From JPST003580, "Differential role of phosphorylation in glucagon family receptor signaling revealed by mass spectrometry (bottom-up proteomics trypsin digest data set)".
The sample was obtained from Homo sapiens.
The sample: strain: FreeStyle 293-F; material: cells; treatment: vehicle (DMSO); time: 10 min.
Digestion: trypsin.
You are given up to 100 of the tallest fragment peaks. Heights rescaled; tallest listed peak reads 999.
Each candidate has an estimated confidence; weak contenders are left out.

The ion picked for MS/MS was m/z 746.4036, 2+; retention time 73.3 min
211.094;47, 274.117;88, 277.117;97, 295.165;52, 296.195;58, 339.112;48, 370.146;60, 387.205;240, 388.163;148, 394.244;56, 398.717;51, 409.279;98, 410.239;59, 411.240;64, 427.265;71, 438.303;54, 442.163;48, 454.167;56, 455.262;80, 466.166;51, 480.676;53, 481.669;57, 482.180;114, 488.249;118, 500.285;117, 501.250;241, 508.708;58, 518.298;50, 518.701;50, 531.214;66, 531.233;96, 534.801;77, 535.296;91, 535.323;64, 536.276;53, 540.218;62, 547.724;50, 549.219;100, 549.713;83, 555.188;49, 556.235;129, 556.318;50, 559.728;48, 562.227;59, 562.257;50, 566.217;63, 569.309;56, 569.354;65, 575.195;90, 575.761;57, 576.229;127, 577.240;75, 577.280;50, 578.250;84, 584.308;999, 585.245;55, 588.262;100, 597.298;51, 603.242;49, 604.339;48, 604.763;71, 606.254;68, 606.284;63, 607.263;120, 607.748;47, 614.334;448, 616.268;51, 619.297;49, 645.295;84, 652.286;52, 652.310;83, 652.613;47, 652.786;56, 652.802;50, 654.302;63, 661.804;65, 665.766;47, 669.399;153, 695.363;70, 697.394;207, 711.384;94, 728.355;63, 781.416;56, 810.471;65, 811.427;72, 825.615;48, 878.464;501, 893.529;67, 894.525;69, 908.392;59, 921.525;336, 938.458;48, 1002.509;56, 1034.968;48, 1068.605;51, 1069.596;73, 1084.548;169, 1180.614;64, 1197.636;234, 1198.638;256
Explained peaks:
295.17 y2 +IY
781.42 y6
878.46 y7 +P
387.21 b3 +LLC(+57.02)
500.29 b4 +I
614.33 b5 +N
711.38 b6 +P
921.53 b8 +PL
1068.61 b9 +F
1197.64 b10 +E
597.30 b5-17
1180.61 b10-17
893.53 a8
388.16 internal C(+57.02)IN
455.26 internal PPLF
501.25 internal LC(+57.02)IN
584.31 internal PPLFE
697.39 internal PPLFEI
894.53 a8 isotope
1198.64 b10 isotope
First choice: LLC(+57.02)INPPLFEIY
Est. probability: 0.99
PTMs: carbamidomethylation on C3
Formula: C72H110N14O18S
Calculated mass: 1490.7843 Da
Error: +5.6 ppm
Intensity explained: 44%
Cleavages seen: 7 of 11
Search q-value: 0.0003
Protein: Nuclear pore complex protein Nup88 (NUP88, Q99567)
Species: Homo sapiens
Observed mass: 1490.793 Da